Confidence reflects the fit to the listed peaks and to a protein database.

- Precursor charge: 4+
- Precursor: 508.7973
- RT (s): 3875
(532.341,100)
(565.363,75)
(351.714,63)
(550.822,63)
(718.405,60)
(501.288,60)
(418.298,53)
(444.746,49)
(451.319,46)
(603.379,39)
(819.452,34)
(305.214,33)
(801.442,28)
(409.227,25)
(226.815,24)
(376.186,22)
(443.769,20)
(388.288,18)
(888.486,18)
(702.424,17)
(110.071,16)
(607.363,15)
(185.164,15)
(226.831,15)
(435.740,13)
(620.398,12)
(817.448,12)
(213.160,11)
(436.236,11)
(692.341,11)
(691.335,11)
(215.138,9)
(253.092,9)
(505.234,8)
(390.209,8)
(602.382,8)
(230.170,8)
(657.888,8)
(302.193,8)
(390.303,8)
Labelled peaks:
451.319 y1
565.363 y2
702.424 y3
351.714 y3^2
817.448 y4
409.227 y4^2
888.486 y5
444.746 y5^2
501.288 y6^2
550.822 y7^2
607.363 y8^2
657.888 y9^2
418.298 b1
532.341 b2
603.379 b3
718.405 b4
819.452 b5
435.740 y5-H2O^2
436.236 y5-NH3^2
801.442 b5-H2O
390.303 a1
185.164 internal LV-CO
213.160 internal LV
215.138 internal TL
253.092 internal DH
110.071 H immonium
305.214 cleaved tag
Possible sequences:
  [TMTpro]-LNADTLVIADHNK[TMTpro] | 0.99
Elemental formula: C77[13C]14H152N20[15N]4O27; Explained intensity: 84%; Bonds covered: 12 of 12; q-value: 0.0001; Observed mass: 2031.160 Da; Order not shown by the fragments: none

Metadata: The peptides come from proteins digested with trypsin. Acquired on Orbitrap Fusion Lumos.